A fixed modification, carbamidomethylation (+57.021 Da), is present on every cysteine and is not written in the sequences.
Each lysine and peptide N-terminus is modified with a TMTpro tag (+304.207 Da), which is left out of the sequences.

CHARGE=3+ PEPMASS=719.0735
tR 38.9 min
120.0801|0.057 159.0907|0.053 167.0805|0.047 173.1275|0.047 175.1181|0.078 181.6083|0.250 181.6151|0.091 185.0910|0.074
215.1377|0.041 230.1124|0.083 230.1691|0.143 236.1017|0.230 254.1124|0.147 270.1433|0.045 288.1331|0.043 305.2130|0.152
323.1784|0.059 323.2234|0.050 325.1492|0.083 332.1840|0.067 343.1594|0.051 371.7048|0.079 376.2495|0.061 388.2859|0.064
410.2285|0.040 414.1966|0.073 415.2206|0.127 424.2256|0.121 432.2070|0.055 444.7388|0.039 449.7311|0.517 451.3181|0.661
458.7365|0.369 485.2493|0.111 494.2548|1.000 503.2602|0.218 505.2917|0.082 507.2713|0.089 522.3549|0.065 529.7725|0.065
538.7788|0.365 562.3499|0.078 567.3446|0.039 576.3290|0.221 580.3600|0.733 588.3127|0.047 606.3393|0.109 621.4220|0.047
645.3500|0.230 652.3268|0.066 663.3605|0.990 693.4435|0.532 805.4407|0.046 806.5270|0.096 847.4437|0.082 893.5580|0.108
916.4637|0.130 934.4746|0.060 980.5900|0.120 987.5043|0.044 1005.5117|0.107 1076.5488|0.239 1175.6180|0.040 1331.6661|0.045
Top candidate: AEASPSSAAVSSLIEK (0.99)
Modifications: only the fixed ones; Chemical formula: C81[13C]14H161N19[15N]4O32; Mass error: -2.0 ppm; Bonds covered: 14 of 15; Protein's organism: Homo sapiens
Ion assignments:
m/z 167.08: int. SP-H2O
m/z 185.09: int. SP
m/z 230.11: int. SAA
m/z 305.21: intact tag
m/z 343.16: int. ASPS
m/z 376.25: b1
m/z 414.20: int. PSSAA
m/z 451.32: y1
m/z 505.29: b2
m/z 562.35: y2-H2O
m/z 576.33: b3
m/z 580.36: y2
m/z 645.35: b4-H2O
m/z 663.36: b4
m/z 693.44: y3
m/z 806.53: y4
m/z 847.44: b6
m/z 893.56: y5
m/z 916.46: b7-H2O
m/z 934.47: b7
m/z 980.59: y6
m/z 987.50: b8-H2O
m/z 1005.51: b8
m/z 1076.55: b9
m/z 1175.62: b10
m/z 1331.67: b12-H2O

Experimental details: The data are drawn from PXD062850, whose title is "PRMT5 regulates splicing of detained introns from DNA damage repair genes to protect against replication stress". Source organism: Homo sapiens. Experimental condition: material: Merkel cell carcinoma cells. enzyme=trypsin. The fragmentation method was HCD, and the measurements were made on Orbitrap Eclipse.